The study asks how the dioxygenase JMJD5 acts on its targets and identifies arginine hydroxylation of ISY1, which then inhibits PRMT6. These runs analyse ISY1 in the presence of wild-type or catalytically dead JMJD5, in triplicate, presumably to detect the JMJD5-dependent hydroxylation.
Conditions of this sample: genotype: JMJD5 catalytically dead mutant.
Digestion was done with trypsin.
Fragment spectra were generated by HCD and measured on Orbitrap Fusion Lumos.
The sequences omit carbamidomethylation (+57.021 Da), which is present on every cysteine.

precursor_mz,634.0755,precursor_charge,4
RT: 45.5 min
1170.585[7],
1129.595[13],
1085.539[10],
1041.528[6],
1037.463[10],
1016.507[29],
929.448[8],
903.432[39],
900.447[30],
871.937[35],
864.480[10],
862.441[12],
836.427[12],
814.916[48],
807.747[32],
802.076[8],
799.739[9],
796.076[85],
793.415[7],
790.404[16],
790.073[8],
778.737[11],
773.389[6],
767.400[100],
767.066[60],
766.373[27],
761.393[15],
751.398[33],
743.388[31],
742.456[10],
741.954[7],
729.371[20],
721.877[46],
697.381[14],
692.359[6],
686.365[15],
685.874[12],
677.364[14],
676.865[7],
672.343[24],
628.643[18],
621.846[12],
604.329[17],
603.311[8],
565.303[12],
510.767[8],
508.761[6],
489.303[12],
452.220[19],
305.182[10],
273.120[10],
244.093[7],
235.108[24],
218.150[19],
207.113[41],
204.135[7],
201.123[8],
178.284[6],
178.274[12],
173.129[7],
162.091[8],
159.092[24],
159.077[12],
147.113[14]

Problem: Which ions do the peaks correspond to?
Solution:
147.113: y1
159.092: immonium W
201.123: y2-NH3
207.113: a2
218.150: y2
235.108: b2
244.093: int(DQ)
452.220: y7^2+
508.761: y8^2+
565.303: y9^2+
603.311: y5
621.846: y10^2+
676.865: y11-H2O^2+
677.364: y11-NH3^2+
685.874: y11^2+
729.371: y17^3+
743.388: y12^2+
761.393: b6
766.373: y6
767.066: y18^3+
767.400: y18^3+ isotope
796.076: y19^3+
836.427: y13^2+
862.441: b7
903.432: y7
1016.507: y8
1085.539: b17-NH3^2+
1129.595: y9

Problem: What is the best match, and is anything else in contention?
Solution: {"FSLERQTWDQLLLHYQQEAK": "confident"}

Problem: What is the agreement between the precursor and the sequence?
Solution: We calculate m/z 634.0763, so the error is -1.3 ppm.

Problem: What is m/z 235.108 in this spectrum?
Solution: What appears at m/z 235.108 is b2, namely the first 2 residues (FS), charge 1+.

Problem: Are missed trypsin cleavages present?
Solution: Number missed: 1, directly after R5.